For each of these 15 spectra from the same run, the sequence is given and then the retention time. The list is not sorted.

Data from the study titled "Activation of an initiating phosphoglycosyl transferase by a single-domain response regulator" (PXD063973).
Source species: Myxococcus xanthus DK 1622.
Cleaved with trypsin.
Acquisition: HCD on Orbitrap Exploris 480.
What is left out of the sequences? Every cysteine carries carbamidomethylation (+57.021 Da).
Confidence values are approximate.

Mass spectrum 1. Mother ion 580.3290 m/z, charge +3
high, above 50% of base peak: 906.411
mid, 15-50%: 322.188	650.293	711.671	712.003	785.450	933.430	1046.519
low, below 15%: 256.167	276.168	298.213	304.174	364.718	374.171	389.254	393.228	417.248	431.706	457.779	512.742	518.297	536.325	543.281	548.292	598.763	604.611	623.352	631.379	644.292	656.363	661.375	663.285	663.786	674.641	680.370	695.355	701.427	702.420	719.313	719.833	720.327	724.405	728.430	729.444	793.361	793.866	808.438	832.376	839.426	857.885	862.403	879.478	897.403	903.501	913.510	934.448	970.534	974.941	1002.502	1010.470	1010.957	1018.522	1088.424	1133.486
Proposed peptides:
* LALESAALGQGPLTLER (prob. 99%)
Fragment matches:
417.25  y3 +LER
518.30  y4 +T
631.38  y5 +L
728.43  y6 +P
364.72  y6^2
785.45  y7 +G
393.23  y7^2
913.51  y8 +Q
970.53  y9 +G
298.21  b3 +LAL
656.36  b7
Eluted at 31.6 min

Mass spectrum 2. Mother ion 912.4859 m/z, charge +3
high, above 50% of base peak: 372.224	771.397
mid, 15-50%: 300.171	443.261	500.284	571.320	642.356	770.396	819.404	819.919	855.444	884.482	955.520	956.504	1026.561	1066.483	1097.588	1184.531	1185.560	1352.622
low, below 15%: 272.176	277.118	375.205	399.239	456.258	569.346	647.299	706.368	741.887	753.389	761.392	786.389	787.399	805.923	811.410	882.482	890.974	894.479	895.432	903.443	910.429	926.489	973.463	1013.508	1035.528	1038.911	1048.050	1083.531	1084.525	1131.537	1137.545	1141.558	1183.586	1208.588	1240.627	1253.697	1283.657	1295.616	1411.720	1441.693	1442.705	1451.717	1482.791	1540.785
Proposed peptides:
* LWVGLGKQDGLDEAGVAAALEAAGAPAGK (prob. 99%)
Fragment matches:
372.22  y4
443.26  y5 +A
500.28  y6 +G
571.32  y7 +A
642.36  y8 +A
771.40  y9 +E
884.48  y10 +L
955.52  y11 +A
1026.56  y12 +A
1097.59  y13 +A
1253.70  y15 +GV
300.17  b2 +LW
399.24  b3 +V
456.26  b4 +G
569.35  b5 +L
1411.72  b13
706.37  b13^2
741.89  b14^2 +A
770.40  b15^2 +G
819.92  b16^2 +V
855.44  b17^2 +A
890.97  b18^2 +A
926.49  b19^2 +A
753.39  y9-H2O
761.39  b15-H2O^2
811.41  b16-NH3^2
272.18  a2
Eluted at 35.2 min

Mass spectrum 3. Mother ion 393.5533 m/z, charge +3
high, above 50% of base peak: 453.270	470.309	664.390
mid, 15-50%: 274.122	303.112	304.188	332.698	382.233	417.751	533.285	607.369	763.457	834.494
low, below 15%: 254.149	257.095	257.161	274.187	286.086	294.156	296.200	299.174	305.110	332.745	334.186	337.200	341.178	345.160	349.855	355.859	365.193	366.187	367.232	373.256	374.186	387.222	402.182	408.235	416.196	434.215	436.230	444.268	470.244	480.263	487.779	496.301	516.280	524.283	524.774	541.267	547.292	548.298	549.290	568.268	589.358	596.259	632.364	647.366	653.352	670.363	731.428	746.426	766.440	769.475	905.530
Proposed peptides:
* LCAAVGHPVVR (prob. 99%)
Fragment matches:
274.19  y2 +VR
373.26  y3 +V
470.31  y4 +P
607.37  y5 +H
304.19  y5^2
664.39  y6 +G
332.70  y6^2
763.46  y7 +V
382.23  y7^2
834.49  y8 +A
417.75  y8^2
905.53  y9 +A
453.27  y9^2
533.29  y10^2 +C
355.86  y10^3
274.12  b2 +LC
345.16  b3 +A
416.20  b4 +A
257.16  y2-NH3
647.37  y6-NH3
746.43  y7-NH3
524.77  y10-NH3^2
294.16  int(VGH)
299.17  int(AAVG)
303.11  int(CAA)
334.19  int(HPV)
365.19  int(AVGH)
402.18  int(CAAV)
Eluted at 14.4 min

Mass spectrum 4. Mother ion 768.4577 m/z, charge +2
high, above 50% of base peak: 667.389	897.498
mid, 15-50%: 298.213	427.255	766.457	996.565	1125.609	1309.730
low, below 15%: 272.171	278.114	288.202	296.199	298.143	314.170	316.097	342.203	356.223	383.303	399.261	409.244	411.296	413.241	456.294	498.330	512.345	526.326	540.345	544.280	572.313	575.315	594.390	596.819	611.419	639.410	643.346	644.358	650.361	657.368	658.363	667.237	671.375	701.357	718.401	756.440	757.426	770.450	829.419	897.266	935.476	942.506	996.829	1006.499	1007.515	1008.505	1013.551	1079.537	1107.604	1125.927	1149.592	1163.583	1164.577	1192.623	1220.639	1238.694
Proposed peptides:
* ILALEVMVPNPAIR (prob. 90%)
Fragment matches:
288.20  y2 +IR
456.29  y4 +PA
667.39  y6 +PN
766.46  y7 +V
897.50  y8 +M
996.57  y9 +V
1125.61  y10 +E
1238.69  y11 +L
1309.73  y12 +A
298.21  b3 +ILA
411.30  b4 +L
540.35  b5 +E
639.41  b6 +V
770.45  b7 +M
650.36  y6-NH3
1107.60  y10-H2O
383.30  a4
512.35  a5
314.17  int(ALE)
342.20  int(LEV)
413.24  int(ALEV)
427.26  int(LALE)
Eluted at 36.5 min

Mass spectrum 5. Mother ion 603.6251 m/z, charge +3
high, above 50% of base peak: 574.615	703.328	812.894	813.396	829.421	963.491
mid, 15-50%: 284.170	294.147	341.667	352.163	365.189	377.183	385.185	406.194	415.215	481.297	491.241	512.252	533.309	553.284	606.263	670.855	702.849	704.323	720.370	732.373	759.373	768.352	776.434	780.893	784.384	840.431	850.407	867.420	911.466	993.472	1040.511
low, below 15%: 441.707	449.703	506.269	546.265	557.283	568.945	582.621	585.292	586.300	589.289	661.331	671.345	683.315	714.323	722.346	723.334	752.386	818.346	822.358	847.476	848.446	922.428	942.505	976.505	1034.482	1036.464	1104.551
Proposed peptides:
* SPGYGGLHEAGGTLFAM[Oxidation]K (prob. 99%)
Fragment matches:
294.15  y2 +M[Oxidation]K
365.19  y3 +A
512.25  y4 +F
840.43  y8
911.47  y9 +A
1040.51  y10 +E
589.29  y11^2 +H
702.85  y14^2 +GGL
784.38  y15^2 +Y
812.89  y16^2 +G
574.62  y17^3 +P
385.19  b8^2
449.70  b9^2 +E
776.43  y8-CH4SO
976.51  y10-CH4SO
670.86  y14-CH4SO^2
752.39  y15-CH4SO^2
780.89  y16-CH4SO^2
813.40  y16^2 13C
Eluted at 22.1 min

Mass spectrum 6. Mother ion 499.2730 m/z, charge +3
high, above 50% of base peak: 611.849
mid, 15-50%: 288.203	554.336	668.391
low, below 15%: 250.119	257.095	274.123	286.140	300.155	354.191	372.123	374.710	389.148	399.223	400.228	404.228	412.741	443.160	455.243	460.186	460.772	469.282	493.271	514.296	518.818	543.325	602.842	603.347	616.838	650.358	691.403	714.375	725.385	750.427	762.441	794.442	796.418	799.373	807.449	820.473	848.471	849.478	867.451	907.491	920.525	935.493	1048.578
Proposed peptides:
* CLDAVLGPRPELR (prob. 99%)
Fragment matches:
288.20  y2 +LR
514.30  y4 +PE
412.74  y7^2 +GPR
469.28  y8^2 +L
518.82  y9^2 +V
554.34  y10^2 +A
611.85  y11^2 +D
668.39  y12^2 +L
274.12  b2 +CL
389.15  b3 +D
460.19  b4 +A
750.43  y6-NH3
807.45  y7-NH3
404.23  y7-NH3^2
920.53  y8-NH3
460.77  y8-NH3^2
602.84  y11-H2O^2
493.27  parent-H2O^3
286.14  int(DAV)
300.16  int(LDA)
399.22  int(LDAV)
Eluted at 23.3 min

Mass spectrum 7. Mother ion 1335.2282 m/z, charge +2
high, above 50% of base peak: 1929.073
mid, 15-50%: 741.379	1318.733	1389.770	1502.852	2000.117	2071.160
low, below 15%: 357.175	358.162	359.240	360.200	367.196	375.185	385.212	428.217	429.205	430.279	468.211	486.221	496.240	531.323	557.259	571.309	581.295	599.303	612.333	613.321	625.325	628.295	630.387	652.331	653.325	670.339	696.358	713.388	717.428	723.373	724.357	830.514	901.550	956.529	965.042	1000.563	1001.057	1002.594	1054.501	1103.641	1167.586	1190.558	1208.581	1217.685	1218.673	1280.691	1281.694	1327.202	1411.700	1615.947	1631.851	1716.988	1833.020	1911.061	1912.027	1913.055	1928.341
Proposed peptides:
* ELDQLAAPDTLLATNTTALSVTAIAR (prob. 90%)
Fragment matches:
359.24  y3 +IAR
430.28  y4 +A
531.32  y5 +T
630.39  y6 +V
717.43  y7 +S
830.51  y8 +L
901.55  y9 +A
1002.59  y10 +T
1103.64  y11 +T
1217.69  y12 +N
1318.73  y13 +T
1389.77  y14 +A
1502.85  y15 +L
1615.95  y16 +L
1716.99  y17 +T
1929.07  y19 +PD
965.04  y19^2
2000.12  y20 +A
1000.56  y20^2
2071.16  y21 +A
358.16  b3 +ELD
486.22  b4 +Q
599.30  b5 +L
670.34  b6 +A
741.38  b7 +A
1054.50  b10 +PDT
1167.59  b11 +L
1280.69  b12 +L
1911.06  y19-H2O
1912.03  y19-NH3
956.53  y19-NH3^2
468.21  b4-H2O
581.30  b5-H2O
652.33  b6-H2O
653.33  b6-NH3
723.37  b7-H2O
724.36  b7-NH3
571.31  a5
713.39  a7
357.18  int(LDQ)
428.22  int(DQLA)
1001.06  y20^2 13C
1281.69  b12 13C
Eluted at 38.2 min

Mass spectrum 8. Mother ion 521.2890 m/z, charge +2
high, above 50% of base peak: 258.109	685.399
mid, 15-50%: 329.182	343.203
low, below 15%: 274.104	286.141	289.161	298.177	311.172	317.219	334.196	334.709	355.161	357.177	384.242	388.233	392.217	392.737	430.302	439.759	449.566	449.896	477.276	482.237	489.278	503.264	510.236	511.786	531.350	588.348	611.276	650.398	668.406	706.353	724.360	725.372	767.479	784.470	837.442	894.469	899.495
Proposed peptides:
* AADVPVTVNR (prob. 99%)
Fragment matches:
289.16  y2 +NR
388.23  y3 +V
489.28  y4 +T
588.35  y5 +V
685.40  y6 +P
343.20  y6^2
784.47  y7 +V
392.74  y7^2
899.50  y8 +D
258.11  b3 +AAD
357.18  b4 +V
334.20  y6-H2O^2
329.18  a4
286.14  int(ADV)
298.18  int(PVT)
Likely co-fragmented peptide: SGEVHTLLGK (2+), giving b3 274.10, y3 317.22, y4 430.30, y5 531.35, b6 611.28, y6 668.41, b7 724.36, y7 767.48, b8 837.44, b9 894.47
Eluted at 15.5 min

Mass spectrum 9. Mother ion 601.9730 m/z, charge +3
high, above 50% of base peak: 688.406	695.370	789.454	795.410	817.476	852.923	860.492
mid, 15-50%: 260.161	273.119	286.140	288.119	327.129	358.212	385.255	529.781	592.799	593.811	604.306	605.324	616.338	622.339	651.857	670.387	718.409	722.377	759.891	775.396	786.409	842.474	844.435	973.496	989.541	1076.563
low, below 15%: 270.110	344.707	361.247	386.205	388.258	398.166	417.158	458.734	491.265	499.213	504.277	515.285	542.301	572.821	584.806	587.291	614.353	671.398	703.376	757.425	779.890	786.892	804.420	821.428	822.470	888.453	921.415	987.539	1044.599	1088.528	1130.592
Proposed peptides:
* VDAESASALRAESEKIQ (prob. 99%)
Fragment matches:
260.16  y2 +IQ
388.26  y3 +K
804.42  y7
572.82  y10^2 +ALR
616.34  y11^2 +S
651.86  y12^2 +A
695.37  y13^2 +S
759.89  y14^2 +E
795.41  y15^2 +A
852.92  y16^2 +D
286.14  b3 +VDA
786.41  y7-H2O
786.89  y15-NH3^2
270.11  int(AES-H2O)
288.12  int(AES)
Likely co-fragmented peptide: SAGGIVLTGTAAGK (2+), giving b4 273.12, b5 386.21, y6 504.28, y7 605.32, y8 718.41, y9 817.48, y12 1044.60
Eluted at 18.3 min

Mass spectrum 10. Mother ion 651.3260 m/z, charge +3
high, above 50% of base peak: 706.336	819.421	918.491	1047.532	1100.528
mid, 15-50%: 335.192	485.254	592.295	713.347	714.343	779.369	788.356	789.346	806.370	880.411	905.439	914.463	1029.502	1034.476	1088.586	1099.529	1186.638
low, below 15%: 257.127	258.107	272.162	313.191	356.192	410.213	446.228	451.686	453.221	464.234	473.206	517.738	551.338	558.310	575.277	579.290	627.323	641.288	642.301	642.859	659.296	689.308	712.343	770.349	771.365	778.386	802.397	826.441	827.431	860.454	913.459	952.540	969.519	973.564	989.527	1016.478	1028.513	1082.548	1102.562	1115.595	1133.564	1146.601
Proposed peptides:
* VQQESSFVEVLNQETSK (prob. 99%)
Fragment matches:
335.19  y3 +TSK
464.23  y4 +E
592.30  y5 +Q
706.34  y6 +N
819.42  y7 +L
410.21  y7^2
918.49  y8 +V
1047.53  y9 +E
1146.60  y10 +V
356.19  b3 +VQQ
659.30  b6 +ESS
806.37  b7 +F
905.44  b8 +V
1034.48  b9 +E
446.23  y4-H2O
689.31  y6-NH3
802.40  y7-NH3
641.29  b6-H2O
788.36  b7-H2O
789.35  b7-NH3
1016.48  b9-H2O
258.11  int(QE)
Eluted at 27.6 min

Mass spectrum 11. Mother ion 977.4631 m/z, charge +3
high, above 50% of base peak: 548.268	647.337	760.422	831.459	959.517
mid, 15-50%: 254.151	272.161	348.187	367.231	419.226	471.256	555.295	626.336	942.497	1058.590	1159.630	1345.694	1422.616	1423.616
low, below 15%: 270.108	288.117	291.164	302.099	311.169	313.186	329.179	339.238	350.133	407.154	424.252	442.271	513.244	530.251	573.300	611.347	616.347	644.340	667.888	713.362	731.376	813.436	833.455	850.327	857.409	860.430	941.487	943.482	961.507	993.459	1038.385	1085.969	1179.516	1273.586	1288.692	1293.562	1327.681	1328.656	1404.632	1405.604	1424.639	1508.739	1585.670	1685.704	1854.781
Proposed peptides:
* GLTIGMASFDGENEYGETVQALVEAGGSK (prob. 99%)
Fragment matches:
291.16  y3 +GSK
348.19  y4 +G
419.23  y5 +A
548.27  y6 +E
647.34  y7 +V
760.42  y8 +L
831.46  y9 +A
959.52  y10 +Q
1058.59  y11 +V
1159.63  y12 +T
1288.69  y13 +E
1345.69  y14 +G
1508.74  y15 +Y
1273.59  y25^2
272.16  b3 +GLT
442.27  b5 +IG
573.30  b6 +M
644.34  b7 +A
731.38  b8 +S
993.46  b10 +FD
1179.52  b12 +GE
1293.56  b13 +N
1422.62  b14 +E
1585.67  b15 +Y
530.25  y6-H2O
813.44  y9-H2O
941.49  y10-H2O
942.50  y10-NH3
471.26  y10-H2O^2
1327.68  y14-H2O
1328.66  y14-NH3
254.15  b3-H2O
367.23  b4-H2O
424.25  b5-H2O
555.30  b6-H2O
626.34  b7-H2O
713.36  b8-H2O
860.43  b9-H2O
1404.63  b14-H2O
1405.60  b14-NH3
1854.78  b18-H2O
616.35  a7
270.11  int(GET-H2O)
288.12  int(GET)
302.10  int(DGE)
311.17  int(TVQ-H2O)
313.19  int(QAL)
329.18  int(TVQ)
350.13  int(SFD)
407.15  int(NEY)
1423.62  b14 13C
Eluted at 37.6 min

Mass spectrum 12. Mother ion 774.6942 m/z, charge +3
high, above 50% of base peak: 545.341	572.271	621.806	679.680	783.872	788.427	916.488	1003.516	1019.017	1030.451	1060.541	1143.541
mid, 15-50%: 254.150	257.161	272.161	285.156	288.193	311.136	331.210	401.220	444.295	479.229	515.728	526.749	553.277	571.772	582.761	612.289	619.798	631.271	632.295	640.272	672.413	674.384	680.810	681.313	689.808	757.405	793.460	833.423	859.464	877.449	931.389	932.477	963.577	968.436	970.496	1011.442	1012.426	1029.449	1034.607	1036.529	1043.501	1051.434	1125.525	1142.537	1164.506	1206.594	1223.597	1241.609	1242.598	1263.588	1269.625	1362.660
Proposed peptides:
* GITFFDTADMYGSGANETLVGR (prob. 99%)
Fragment matches:
331.21  y3 +VGR
444.30  y4 +L
545.34  y5 +T
674.38  y6 +E
788.43  y7 +N
859.46  y8 +A
916.49  y9 +G
1003.52  y10 +S
1060.54  y11 +G
1223.60  y12 +Y
272.16  b3 +GIT
968.44  b9
254.15  b3-H2O
401.22  b4-H2O
Eluted at 34.5 min

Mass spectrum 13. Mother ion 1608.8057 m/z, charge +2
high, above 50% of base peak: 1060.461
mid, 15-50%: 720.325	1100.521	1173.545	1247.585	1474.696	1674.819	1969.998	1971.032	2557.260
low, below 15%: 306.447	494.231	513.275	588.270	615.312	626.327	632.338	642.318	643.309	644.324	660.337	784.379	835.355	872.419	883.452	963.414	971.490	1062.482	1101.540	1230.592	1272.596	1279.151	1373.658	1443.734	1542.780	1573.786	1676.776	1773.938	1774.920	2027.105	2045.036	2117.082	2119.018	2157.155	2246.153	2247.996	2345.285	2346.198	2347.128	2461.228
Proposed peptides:
* IGVDQFPDVEFPVVTVTTVLPGADPESMEK (prob. 99%)
Fragment matches:
494.23  y4
720.33  y6 +PE
835.36  y7 +D
963.41  y9 +GA
1060.46  y10 +P
1173.55  y11 +L
1272.60  y12 +V
1373.66  y13 +T
1474.70  y14 +T
1573.79  y15 +V
1674.82  y16 +T
1970.00  y19 +PVV
2117.08  y20 +F
2246.15  y21 +E
1230.59  y23^2 +DV
2557.26  y24 +P
1279.15  y24^2
513.28  b5
660.34  b6 +F
872.42  b8 +PD
971.49  b9 +V
1100.52  b10 +E
1247.59  b11 +F
1443.73  b13 +PV
1542.78  b14 +V
2157.16  b20
642.32  b6-H2O
643.31  b6-NH3
632.34  a6
588.27  int(PDVEF)
Eluted at 42.9 min

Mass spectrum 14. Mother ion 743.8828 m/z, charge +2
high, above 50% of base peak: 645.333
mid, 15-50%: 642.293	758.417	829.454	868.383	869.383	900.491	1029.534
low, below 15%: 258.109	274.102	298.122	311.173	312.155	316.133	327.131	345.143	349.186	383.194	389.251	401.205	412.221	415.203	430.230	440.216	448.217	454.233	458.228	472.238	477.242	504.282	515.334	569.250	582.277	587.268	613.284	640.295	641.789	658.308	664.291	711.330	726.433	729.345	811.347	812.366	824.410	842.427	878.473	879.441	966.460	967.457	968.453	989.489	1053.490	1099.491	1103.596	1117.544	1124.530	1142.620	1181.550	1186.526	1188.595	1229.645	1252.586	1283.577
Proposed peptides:
* AGESLEAALPAGASSR (prob. 90%)
Fragment matches:
349.19  y3 +SSR
477.24  y5 +GA
645.33  y7 +PA
758.42  y8 +L
829.45  y9 +A
900.49  y10 +A
1029.53  y11 +E
1142.62  y12 +L
1229.65  y13 +S
258.11  b3 +AGE
345.14  b4 +S
458.23  b5 +L
587.27  b6 +E
658.31  b7 +A
729.35  b8 +A
842.43  b9 +L
327.13  b4-H2O
440.22  b5-H2O
640.30  b7-H2O
711.33  b8-H2O
824.41  b9-H2O
430.23  a5
274.10  int(GES)
401.21  int(SLEA)
Eluted at 21.2 min

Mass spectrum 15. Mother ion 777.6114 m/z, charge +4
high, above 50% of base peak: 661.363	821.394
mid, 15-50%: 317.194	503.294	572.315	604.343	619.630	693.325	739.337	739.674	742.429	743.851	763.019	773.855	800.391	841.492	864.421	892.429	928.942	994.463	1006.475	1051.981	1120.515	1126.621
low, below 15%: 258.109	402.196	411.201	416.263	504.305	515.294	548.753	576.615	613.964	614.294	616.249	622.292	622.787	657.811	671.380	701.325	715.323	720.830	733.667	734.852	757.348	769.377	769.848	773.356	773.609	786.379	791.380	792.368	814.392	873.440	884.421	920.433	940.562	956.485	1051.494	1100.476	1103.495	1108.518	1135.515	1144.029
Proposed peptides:
* KGEESGHNKEFAATLQEMNNACGTSVAAR (prob. 99%)
Fragment matches:
317.19  y3 +AAR
416.26  y4 +V
503.29  y5 +S
604.34  y6 +T
661.36  y7 +G
821.39  y8 +C
411.20  y8^2
892.43  y9 +A
1006.48  y10 +N
1120.52  y11 +N
548.75  b10^2
622.29  b11^2 +F
657.81  b12^2 +A
693.33  b13^2 +A
743.85  b14^2 +T
800.39  b15^2 +L
864.42  b16^2 +Q
576.62  b16^3
928.94  b17^2 +E
619.63  b17^3
994.46  b18^2 +M
1051.49  b19^2 +N
701.33  b19^3
739.34  b20^3 +N
1144.03  b21^2 +A
763.02  b21^3
402.20  y8-H2O^2
1103.50  y11-NH3
734.85  b14-H2O^2
791.38  b15-H2O^2
920.43  b17-NH3^2
1135.52  b21-NH3^2
773.36  parent-NH3^4
258.11  int(QE)
739.67  b20^3 13C
773.61  parent-NH3^4 13C
773.86  parent-NH3^4 13C2
Eluted at 19.7 min